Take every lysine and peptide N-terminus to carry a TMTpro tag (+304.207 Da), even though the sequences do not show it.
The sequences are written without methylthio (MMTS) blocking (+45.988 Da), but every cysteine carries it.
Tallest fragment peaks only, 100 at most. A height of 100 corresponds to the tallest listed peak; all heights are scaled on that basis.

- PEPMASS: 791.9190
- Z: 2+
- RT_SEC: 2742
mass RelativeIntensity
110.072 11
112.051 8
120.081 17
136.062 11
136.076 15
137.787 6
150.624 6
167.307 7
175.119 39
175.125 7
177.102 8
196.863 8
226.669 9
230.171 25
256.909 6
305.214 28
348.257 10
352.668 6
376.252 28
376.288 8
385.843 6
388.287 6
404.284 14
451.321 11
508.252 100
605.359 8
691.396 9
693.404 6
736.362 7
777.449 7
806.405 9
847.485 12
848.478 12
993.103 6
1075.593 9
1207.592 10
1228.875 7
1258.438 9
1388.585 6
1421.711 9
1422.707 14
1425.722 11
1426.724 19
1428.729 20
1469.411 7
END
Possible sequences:
  ATQLELDGFER - very strong
PTMs: only the fixed ones; Theoretical neutral mass: 1581.8323 Da; Matched intensity: 45%; Bonds covered: 5 of 10; Protein: DNA repair protein RAD50 (RAD50, Q92878); Residues: 375-385; Measured neutral mass: 1581.823 Da
Fragment ions: 120.081 -> Imm-F; 175.119 -> y1; 305.214 -> whole tag; 348.257 -> a1; 376.252 -> b1; 508.252 -> y4; 605.359 -> b3; 736.362 -> y6; 847.485 -> b5; 1075.593 -> b7; 1207.592 -> y10

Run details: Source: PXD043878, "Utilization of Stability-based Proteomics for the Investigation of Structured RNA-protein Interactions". The sample originates from Homo sapiens. Recorded for this sample: strain: LNCaP; material: nuclear lysate. The sample was digested using trypsin. The peptide ions were fragmented by HCD; the mass spectrometer was Orbitrap Exploris 480.